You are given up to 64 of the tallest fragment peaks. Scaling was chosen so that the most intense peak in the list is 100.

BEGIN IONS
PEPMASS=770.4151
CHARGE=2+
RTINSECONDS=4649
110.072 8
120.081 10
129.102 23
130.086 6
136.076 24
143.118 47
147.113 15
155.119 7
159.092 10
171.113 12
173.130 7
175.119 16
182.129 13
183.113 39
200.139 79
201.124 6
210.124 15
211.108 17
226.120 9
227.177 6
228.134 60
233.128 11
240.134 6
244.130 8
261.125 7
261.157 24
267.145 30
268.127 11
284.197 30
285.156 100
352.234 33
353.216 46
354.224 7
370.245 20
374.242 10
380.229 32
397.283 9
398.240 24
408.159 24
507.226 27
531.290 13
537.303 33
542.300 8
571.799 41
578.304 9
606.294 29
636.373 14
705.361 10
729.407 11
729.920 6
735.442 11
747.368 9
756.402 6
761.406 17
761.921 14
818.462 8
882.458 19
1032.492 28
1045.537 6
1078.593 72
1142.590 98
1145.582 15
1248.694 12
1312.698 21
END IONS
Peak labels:
y1 +K: 147.113
y2 +N: 261.157
y3 +L: 374.242
y4 +Y: 537.303
y5 +V: 636.373
y6 +V: 735.442
y8 +YM[Oxidation]: 1045.537
y9 +P: 1142.590
y9(2+): 571.799
y11 +GI: 1312.698
b2 +QV: 228.134
b3 +G: 285.156
b4 +I: 398.240
y1-18: 129.102
y1-17: 130.086
y2-17: 244.130
y9-64: 1078.593
y11-64: 1248.694
b2-18: 210.124
b2-17: 211.108
b3-18: 267.145
b3-17: 268.127
b4-18: 380.229
a2: 200.139
a4: 370.245
precursor-18(2+): 761.406
int GI-28: 143.118
int GI: 171.113
int PY-28: 233.128
int PY: 261.125
int PYM[Oxidation]: 408.159
int PYM[Oxidation]V: 507.226
int PYM[Oxidation]VV: 606.294
Y immonium: 136.076
Candidate peptides:
#1 QVGIPYM[Oxidation]VVYLNK (confident, 99%)
Calculated mass: 1538.8167 Da; Matched intensity: 70%; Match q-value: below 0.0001; Protein: Elongation factor Tu (tuf1, A1B002); Protein positions: 120-132; Stretches of unproven order: Q1-V2, Y6-M7

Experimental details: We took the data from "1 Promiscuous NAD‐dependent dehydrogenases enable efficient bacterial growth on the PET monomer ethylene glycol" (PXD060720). This sample is of Paracoccus denitrificans SD1 origin. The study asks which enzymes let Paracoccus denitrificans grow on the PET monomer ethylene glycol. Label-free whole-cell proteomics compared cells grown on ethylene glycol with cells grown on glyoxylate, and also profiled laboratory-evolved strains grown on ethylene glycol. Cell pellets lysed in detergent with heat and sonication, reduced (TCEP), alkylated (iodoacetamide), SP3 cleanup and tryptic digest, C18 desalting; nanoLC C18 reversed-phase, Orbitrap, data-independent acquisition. Experimental condition: material: cells. Proteins were subjected to digestion with trypsin. Precursors were fragmented using HCD; instrument: Orbitrap Exploris 480.